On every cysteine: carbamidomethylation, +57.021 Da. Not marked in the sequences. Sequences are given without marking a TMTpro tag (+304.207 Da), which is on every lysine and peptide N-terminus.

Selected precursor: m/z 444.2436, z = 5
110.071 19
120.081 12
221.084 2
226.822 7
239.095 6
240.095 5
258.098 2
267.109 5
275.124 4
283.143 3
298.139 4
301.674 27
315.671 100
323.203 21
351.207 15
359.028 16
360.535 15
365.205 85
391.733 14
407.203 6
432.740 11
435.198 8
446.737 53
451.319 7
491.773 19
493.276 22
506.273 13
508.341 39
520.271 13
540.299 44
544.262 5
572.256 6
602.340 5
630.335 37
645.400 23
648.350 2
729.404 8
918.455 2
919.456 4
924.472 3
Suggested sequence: MGHVYFVPAEHHGK
Posterior probability: 0.99
Explained intensity: 81%
From protein: Probable chemoreceptor glutamine deamidase CheD (cheB, Q6MQ99)
Position in protein: 396-409
Taxon: Bdellovibrio bacteriovorus
Precursor neutral mass: 2216.182 Da
Assigned peaks:
451.319,y1
508.341,y2
645.400,y3
323.203,y3(2+)
391.733,y4(2+)
491.773,y6(2+)
540.299,y7(2+)
360.535,y7(3+)
493.276,b2
630.335,b3
315.671,b3(2+)
729.404,b4
365.205,b4(2+)
446.737,b5(2+)
520.271,b6(2+)
602.340,a3
267.109,int. EH
275.124,int. HH
298.139,int. PAE
435.198,int. PAEH
572.256,int. PAEHH
110.071,H immonium
120.081,F immonium

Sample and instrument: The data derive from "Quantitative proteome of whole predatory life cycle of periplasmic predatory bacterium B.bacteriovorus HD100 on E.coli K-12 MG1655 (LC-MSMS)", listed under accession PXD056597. Organism: Bdellovibrio bacteriovorus HD100. The sample: strain: HD100 and K-12 MG1655; material: cell pellet; genotype: wild type; medium: Ca/HEPES buffer. Proteins were subjected to digestion with trypsin. Tandem mass spectra were obtained on Orbitrap Fusion Lumos.